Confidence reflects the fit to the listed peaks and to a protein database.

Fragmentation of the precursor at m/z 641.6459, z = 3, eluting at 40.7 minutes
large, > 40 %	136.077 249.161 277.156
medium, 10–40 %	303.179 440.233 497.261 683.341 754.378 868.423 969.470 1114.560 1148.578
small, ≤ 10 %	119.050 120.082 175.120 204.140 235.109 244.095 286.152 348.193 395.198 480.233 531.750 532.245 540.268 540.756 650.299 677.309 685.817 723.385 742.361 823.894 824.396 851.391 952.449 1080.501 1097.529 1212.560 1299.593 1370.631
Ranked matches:
- YLYLASN[+0.9840]QTNAWGHQR (prob. 0.95)
PTMs: deamidation on N7; Mass error: +4.6 ppm; Explained intensity: 83%; Cleavages seen: 13 of 15; Protein match: Amine oxidase [copper-containing] 2 (AOC2, O75106); Neutral mass: 1921.916 Da
Explained peaks:
136.077	Y immonium
175.120	y(1)
244.095	internal N[+0.9840]Q
249.161	a(2)
277.156	b(2)
286.152	y(2)-NH3
303.179	y(2)
348.193	internal YLA
480.233	y(4)-NH3
497.261	y(4)
540.268	y(9)-H2O++
540.756	y(9)-NH3++
650.299	y(11)++
677.309	y(12)-NH3++
683.341	y(5)
685.817	y(12)++
742.361	y(13)++
754.378	y(6)
823.894	y(14)++
824.396	y(14)++ M+1
851.391	y(7)-NH3
868.423	y(7)
952.449	y(8)-NH3
969.470	y(8)
1080.501	y(9)-NH3
1097.529	y(9)
1212.560	y(10)
1299.593	y(11)
1370.631	y(12)

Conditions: Sample source (organism): Homo sapiens. Digestion protease: trypsin. The experiment used HCD for fragmentation.